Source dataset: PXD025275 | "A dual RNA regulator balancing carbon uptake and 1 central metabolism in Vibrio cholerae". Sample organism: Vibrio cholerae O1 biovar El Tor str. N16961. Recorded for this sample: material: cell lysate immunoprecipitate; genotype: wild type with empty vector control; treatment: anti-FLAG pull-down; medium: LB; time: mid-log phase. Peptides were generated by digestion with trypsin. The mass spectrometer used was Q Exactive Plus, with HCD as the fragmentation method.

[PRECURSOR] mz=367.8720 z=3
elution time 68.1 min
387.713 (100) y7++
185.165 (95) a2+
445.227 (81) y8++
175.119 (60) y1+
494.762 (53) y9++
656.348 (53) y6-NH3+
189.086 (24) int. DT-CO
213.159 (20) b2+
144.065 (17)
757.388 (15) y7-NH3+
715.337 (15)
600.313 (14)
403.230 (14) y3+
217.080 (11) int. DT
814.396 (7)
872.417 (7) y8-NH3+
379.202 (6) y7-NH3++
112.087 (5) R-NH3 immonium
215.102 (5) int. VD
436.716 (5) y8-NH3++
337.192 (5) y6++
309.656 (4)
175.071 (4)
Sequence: IVDTGGRVER, firm, 99%
Elemental formula: C45H80N16O16
Calculated mass: 1100.5938 Da
Mass error: +0.3 ppm
Bond coverage: 6 of 9
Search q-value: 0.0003
From protein: Large ribosomal subunit protein bL31 (rpmE, Q9KNQ2)
Measured neutral mass: 1100.594 Da